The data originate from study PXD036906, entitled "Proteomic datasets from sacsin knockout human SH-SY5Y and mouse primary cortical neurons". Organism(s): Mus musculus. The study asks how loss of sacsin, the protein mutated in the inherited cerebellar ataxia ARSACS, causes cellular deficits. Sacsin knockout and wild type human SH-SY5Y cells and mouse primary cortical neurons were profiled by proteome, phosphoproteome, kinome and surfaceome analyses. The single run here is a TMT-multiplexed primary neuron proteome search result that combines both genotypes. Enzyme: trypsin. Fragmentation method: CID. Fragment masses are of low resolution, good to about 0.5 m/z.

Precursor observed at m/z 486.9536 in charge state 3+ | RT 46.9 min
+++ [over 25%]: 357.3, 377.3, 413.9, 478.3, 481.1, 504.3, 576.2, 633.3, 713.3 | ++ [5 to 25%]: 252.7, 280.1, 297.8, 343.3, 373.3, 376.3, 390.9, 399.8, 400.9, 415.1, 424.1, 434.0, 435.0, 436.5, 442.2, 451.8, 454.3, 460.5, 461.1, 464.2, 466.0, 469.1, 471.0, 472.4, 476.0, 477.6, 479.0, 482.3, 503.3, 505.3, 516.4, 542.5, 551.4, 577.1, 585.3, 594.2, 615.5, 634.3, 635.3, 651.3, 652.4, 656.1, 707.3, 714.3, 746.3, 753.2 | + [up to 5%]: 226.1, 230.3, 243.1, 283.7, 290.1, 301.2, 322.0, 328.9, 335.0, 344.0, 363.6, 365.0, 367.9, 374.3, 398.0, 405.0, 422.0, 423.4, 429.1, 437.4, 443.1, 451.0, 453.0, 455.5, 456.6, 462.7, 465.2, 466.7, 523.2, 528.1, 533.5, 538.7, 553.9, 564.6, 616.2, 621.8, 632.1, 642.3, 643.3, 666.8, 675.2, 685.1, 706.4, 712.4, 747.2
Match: [TMT6plex]-AFQHLEQK[TMT6plex]
Confidence: 95%
Bonds covered: 6 of 7
Order not shown by the fragments: F2-Q3
Marked peaks: 376.3 y1 +K[TMT6plex]; 504.3 y2 +Q; 633.3 y3 +E; 746.3 y4 +L; 301.2 b1 +[TMT6plex]-A; 576.2 b3 +FQ; 713.3 b4 +H; 357.3 b4²⁺; 413.9 b5²⁺ +L; 478.3 b6²⁺ +E; 542.5 b7²⁺ +Q; 481.1 p-H2O³⁺; 505.3 y2 isotope; 577.1 b3 isotope; 634.3 y3 isotope; 714.3 b4 isotope; 747.2 y4 isotope